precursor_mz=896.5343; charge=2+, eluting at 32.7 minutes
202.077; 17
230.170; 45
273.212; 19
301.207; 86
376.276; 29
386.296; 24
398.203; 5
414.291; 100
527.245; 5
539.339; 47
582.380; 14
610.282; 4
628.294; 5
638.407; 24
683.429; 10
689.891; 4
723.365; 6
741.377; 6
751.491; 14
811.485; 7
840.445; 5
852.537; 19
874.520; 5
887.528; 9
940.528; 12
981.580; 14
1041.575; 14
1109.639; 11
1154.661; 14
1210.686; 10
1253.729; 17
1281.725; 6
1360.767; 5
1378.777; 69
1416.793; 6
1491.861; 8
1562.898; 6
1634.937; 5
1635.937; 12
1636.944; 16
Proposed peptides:
* [TMT6plex]-ALPATQETLVYK[TMT6plex] (confidence 99%)
Modified residues: a TMT 6/10/11-plex tag on the N-terminus and a TMT 6/10/11-plex tag on K12; Calculated monoisotopic mass: 1791.0548 Da; Error: -0.4 ppm; Share of listed intensity explained: 89%; Cleavages seen: 11 of 11; Protein: DUF2911 domain-containing protein (EU348_02765, A0A411DID1); Location: 141-152
Peaks accounted for:
y1+	376.28
y2+	539.34
y3+	638.41
y4+	751.49
y5+	852.54
y6+	981.58
y7+	1109.64
y8+	1210.69
y9+	1281.73
y10+	1378.78
y10++	689.89
y11+	1491.86
b1+	301.21
b2+	414.29
b4+	582.38
b5+	683.43
b6+	811.49
b7+	940.53
b8+	1041.58
b9+	1154.66
b10+	1253.73
b11+	1416.79
y10-H2O+	1360.77
a1+	273.21
a2+	386.30
precursor-H2O++	887.53
int PATQ	398.20
int PATQE	527.25
int PATQET	628.29
intact tag	230.17

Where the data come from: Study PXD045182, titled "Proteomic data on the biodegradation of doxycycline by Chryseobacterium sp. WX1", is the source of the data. Sample origin: Chryseobacterium sp. P567. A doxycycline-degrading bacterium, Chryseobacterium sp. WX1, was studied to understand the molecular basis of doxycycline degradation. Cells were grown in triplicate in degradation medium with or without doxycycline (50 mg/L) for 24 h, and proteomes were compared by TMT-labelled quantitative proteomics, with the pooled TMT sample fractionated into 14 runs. Sample details: strain: WX1; material: cells; time: 24 h; medium: doxycycline degradation medium. Digestion enzyme: trypsin. Recorded with HCD fragmentation (instrument: Orbitrap Exploris 480).